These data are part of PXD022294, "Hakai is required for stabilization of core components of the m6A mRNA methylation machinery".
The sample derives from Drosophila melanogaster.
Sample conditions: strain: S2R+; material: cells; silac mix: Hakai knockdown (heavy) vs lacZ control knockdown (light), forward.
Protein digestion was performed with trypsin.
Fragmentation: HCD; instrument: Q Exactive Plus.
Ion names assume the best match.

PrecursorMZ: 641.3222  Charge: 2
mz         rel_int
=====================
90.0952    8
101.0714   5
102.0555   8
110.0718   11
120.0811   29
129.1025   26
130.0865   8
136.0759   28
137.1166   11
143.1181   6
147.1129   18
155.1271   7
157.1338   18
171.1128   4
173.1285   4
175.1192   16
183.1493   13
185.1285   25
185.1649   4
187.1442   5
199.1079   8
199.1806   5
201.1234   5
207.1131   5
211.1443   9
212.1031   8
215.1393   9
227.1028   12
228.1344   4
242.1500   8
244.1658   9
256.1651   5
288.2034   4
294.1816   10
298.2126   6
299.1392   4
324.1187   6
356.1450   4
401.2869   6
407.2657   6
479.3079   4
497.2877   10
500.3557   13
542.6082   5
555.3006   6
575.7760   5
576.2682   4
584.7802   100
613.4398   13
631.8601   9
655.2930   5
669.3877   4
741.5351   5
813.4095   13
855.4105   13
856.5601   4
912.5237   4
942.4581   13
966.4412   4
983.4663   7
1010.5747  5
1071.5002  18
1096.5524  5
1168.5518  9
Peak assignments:
ion	m/z
y1	147.11
y2	294.18
y3	407.27
y6	813.41
y7	942.46
y8	1071.50
y9	1168.55
y9 2+	584.78
b2	211.14
y1-H2O	129.10
y1-NH3	130.09
y9-H2O 2+	575.78
y9-NH3 2+	576.27
a2	183.15
int. PE-CO	199.11
int. PE	227.10
int. PEE	356.15
imm. E	102.06
imm. F	120.08
imm. Y	136.08
Top hit: LPEENYELFK - 0.99
Precursor error: +0.8 ppm; Share of listed intensity explained: 51%; Bonds covered: 7 of 9; Species: Drosophila melanogaster; Measured neutral mass: 1280.630 Da; Stretches of unproven order: N5-E7